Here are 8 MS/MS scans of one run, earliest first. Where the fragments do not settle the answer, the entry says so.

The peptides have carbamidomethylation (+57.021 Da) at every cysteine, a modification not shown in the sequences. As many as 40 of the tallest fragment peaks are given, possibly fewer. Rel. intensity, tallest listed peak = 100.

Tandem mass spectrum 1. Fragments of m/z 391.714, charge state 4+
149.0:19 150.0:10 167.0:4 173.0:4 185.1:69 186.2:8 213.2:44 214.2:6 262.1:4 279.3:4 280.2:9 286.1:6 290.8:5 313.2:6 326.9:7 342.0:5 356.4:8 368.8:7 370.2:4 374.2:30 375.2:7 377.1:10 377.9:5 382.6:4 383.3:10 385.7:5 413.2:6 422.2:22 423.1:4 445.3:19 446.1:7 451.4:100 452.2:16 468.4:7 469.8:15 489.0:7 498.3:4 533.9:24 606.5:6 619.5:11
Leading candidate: VIN(deam)GLMSHGATVVHK, probability 0.80; else another sequence or form, probability 0.20
Peak annotations:
451.4 → y13^3
185.1 → a2
213.2 → b2
533.9 → y10^2
383.3 → y3
468.4 → y9^2
498.3 → b5

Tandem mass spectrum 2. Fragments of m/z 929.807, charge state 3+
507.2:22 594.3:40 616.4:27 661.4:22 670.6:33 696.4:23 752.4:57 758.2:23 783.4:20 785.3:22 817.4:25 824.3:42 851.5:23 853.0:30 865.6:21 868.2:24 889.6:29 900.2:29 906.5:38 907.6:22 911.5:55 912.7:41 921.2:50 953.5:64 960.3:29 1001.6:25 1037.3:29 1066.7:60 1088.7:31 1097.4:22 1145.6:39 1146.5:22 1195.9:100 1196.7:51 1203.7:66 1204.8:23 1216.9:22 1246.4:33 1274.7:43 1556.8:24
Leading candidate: IALVTDTADLQVQTHGGGSAVGTGGMTTK as its M+1 isotope, probability 0.85; else another sequence or form, probability 0.15
Peak annotations:
1195.9 → y25^2
1066.7 → y12
752.4 → y8
594.3 → y6
1037.3 → y22^2
900.2 → b9
889.6 → b18^2
1001.6 → y21^2
868.2 → y27^3
851.5 → y9
696.4 → b7-18
785.3 → b8
1097.4 → b23^2

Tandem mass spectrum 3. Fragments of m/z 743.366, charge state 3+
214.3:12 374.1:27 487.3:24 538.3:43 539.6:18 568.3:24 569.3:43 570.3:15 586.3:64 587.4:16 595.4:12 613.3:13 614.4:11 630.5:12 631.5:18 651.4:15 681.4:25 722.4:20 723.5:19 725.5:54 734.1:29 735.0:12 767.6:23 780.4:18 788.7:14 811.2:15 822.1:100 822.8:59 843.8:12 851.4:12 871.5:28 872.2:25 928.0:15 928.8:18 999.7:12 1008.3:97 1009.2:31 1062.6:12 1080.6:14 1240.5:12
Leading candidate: NVCLVPSSAHGTN(deam)AASAALAGMK, probability 0.50; else another sequence or form, probability 0.50
Peak annotations:
822.1 → y18^2
1008.3 → y21^2
586.3 → b5
569.3 → b5-17
871.5 → y19^2
374.1 → b3
487.3 → b4
568.3 → b5-18
587.4 → b5 iso1
570.3 → b5-17 iso1
928.0 → y20^2
214.3 → b2

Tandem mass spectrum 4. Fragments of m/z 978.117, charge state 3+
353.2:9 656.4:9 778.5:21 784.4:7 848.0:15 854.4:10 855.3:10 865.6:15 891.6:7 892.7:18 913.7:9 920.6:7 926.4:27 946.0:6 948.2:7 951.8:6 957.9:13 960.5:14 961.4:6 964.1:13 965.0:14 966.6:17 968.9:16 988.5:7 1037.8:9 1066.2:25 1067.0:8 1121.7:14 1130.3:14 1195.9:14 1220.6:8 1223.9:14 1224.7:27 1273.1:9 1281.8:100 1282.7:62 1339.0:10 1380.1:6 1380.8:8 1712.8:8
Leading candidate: GVTLNGMQ(deam)GFTMGNYHWATSPSPHNAR, probability 0.40; else GVTLN(deam)GMQGFTMGNYHWATSPSPHNAR, probability 0.25; else GVTLNGMQGFTMGN(deam)YHWATSPSPHNAR, probability 0.05; else another sequence or form, probability 0.30
Peak annotations (first sequence):
1281.8 → y23^2
1224.7 → y22^2
926.4 → y25^3
1066.2 → y19^2
778.5 → y7
892.7 → y24^3
966.6 → y9
865.6 → y8
848.0 → y15^2
1223.9 → y11
1121.7 → y20-18^2
964.1 → y17^2
656.4 → b7-17
913.7 → y16^2
353.2 → b4-18
1037.8 → y10 or y18^2
1220.6 → b12-18
988.5 → b10-18
784.4 → b8-18

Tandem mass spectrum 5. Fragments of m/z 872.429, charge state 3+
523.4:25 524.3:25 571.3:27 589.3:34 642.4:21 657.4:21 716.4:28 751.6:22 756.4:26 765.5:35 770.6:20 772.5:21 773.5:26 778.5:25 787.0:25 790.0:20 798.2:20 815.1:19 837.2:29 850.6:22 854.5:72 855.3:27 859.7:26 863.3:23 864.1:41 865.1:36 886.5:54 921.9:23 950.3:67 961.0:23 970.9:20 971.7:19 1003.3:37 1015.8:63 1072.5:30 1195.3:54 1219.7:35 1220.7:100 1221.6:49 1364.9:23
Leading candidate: LIEQTMGIGVACVAVDAPGHGMTMR as its M+1 isotope, probability 0.90
Peak annotations:
1220.7 → b24^2
950.3 → y19^2
1015.8 → y20^2
886.5 → y8 or b8
1072.5 → y10
716.4 → b6
773.5 → b7
756.4 → b7-17
787.0 → y15^2
921.9 → y18^2
751.6 → y14^2

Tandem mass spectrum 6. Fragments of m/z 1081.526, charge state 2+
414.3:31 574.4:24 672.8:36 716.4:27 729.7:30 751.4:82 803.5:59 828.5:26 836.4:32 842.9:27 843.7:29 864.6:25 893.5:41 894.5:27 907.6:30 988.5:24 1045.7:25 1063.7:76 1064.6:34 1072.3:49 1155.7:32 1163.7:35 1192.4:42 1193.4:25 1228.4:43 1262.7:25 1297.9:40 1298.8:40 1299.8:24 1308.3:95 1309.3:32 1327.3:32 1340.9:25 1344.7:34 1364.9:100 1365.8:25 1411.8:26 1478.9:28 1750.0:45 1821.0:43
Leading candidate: QVTYAN(deam)SEIYVQFQESVR, probability 0.30; else QVTYANSEIYVQ(deam)FQESVR, probability 0.05; else QVTYANSEIYVQFQESVR as its M+1 isotope, probability 0.05; else another sequence or form, probability 0.60
Peak annotations (first sequence):
1072.3 → precursor-18^2
893.5 → y7
1155.7 → y9

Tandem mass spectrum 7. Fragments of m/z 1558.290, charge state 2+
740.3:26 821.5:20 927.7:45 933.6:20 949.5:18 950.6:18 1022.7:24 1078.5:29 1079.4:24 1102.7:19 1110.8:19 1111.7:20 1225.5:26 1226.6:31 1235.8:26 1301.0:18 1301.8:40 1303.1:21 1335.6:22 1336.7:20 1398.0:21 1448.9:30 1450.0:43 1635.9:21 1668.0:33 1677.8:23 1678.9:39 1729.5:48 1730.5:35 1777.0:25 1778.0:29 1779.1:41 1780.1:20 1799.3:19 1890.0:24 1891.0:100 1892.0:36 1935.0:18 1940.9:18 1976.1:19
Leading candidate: ADKAQILADLADIVNDITGVEQSEVTEEK as its M+1 isotope, probability 0.60; else ADKAQ(deam)ILADLADIVNDITGVEQSEVTEEK, probability 0.20; else ADKAQILADLADIVNDITGVEQ(deam)SEVTEEK, probability 0.05; else another sequence or form, probability 0.15
Peak annotations (first sequence):
1448.9 → y13
1778.0 → y16 iso1
1078.5 → y9
1235.8 → y23-18^2
740.3 → b7
1225.5 → b12
1777.0 → y16
1022.7 → b10-17
1079.4 → y9 iso1
1890.0 → y17
1677.8 → y15
1335.6 → y12
821.5 → y7
1336.7 → y12 iso1
1110.8 → b11
949.5 → y8

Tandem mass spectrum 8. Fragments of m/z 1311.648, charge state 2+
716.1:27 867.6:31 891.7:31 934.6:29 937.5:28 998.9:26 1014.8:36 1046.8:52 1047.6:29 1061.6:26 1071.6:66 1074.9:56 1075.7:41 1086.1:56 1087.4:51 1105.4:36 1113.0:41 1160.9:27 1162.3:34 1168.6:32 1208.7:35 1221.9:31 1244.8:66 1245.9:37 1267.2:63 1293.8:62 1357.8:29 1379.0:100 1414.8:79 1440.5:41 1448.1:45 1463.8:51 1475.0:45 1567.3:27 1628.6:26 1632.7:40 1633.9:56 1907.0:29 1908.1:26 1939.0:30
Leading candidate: DDSN(deam)GLISSVTDEQILDAQAFLAAK, probability 0.55; else DDSNGLISSVTDEQILDAQAFLAAK as its M+1 isotope, probability 0.05; else another sequence or form, probability 0.40
Peak annotations (first sequence):
1633.9 → y15
1907.0 → y18
934.6 → y9
1160.9 → y11
716.1 → b7
1908.1 → y18 iso1

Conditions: Derived from Cutibacterium granulosum DSM 20700. Protease for the digest: trypsin. Tandem mass spectra were obtained on Orbitrap Fusion Lumos by means of CID fragmentation. Fragment tolerance: 0.5 m/z.